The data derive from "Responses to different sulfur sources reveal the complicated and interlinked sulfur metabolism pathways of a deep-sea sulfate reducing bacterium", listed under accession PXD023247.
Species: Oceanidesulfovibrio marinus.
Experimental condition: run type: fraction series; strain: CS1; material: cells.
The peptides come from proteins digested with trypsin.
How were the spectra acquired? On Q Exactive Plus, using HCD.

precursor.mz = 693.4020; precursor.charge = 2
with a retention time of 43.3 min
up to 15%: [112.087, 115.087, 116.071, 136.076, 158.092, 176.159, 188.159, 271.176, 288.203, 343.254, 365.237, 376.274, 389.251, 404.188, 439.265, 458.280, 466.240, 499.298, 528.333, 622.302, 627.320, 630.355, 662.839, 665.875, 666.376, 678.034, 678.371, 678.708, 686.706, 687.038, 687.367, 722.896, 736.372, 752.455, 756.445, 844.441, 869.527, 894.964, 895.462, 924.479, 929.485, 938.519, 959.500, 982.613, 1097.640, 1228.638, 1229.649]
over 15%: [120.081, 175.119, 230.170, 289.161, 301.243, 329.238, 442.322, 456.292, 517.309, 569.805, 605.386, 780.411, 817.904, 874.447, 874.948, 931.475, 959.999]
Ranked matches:
* [+229.1629]-GIQIDLLDGGR (confident)
PTMs: a TMT 6/10/11-plex tag on the N-terminus
Chemical formula: C57[13C]4H105N16[15N]O19
Share of listed intensity explained: 27%
Taxon: Oceanidesulfovibrio marinus
Measured neutral mass: 1384.789 Da
Marked peaks: 230.170 [whole tag], 175.119 [y1], 289.161 [y3], 756.445 [b5], 158.092 [y1-NH3], 404.188 [y4], 1097.640 [b8], 630.355 [y6], 112.087 [Imm-R-NH3], 982.613 [b7], 869.527 [b6], 528.333 [b3]